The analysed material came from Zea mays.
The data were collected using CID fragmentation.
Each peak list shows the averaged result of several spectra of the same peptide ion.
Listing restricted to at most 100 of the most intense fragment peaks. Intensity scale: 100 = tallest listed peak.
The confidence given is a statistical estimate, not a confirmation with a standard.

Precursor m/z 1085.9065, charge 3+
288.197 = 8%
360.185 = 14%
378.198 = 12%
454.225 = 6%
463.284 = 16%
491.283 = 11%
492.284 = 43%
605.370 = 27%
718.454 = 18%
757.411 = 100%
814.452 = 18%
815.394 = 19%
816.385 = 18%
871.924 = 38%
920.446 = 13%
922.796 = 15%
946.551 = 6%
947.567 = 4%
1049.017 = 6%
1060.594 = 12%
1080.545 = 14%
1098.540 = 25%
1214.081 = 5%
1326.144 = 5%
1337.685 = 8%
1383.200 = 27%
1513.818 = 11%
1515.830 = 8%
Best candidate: ITYIPEGSHFVQEQLPEQVNDLLLGFLR - strong
Modifications: none
Chemical formula: C150H231N37O44
Monoisotopic mass: 3254.6976 Da
Cleavages seen: 12 of 27
Residues whose order the peaks leave open: I1-Y3, P5-Q14, E17-Q18, D21-L22, G25-F26, L27-R28
Peak annotations:
* 288.197 = y2
* 360.185 = b3-H2O
* 378.198 = b3
* 454.225 = internal PEQV
* 463.284 = a4
* 491.283 = b4
* 492.284 = y4
* 605.370 = y5
* 718.454 = y6
* 757.411 = y13++
* 815.394 = b14++
* 871.924 = b15++
* 920.446 = b16++
* 946.551 = y8
* 947.567 = y8 isotope
* 1049.017 = b18++
* 1060.594 = y9
* 1098.540 = b19++
* 1326.144 = b23++
* 1383.200 = y24++
* 1513.818 = y13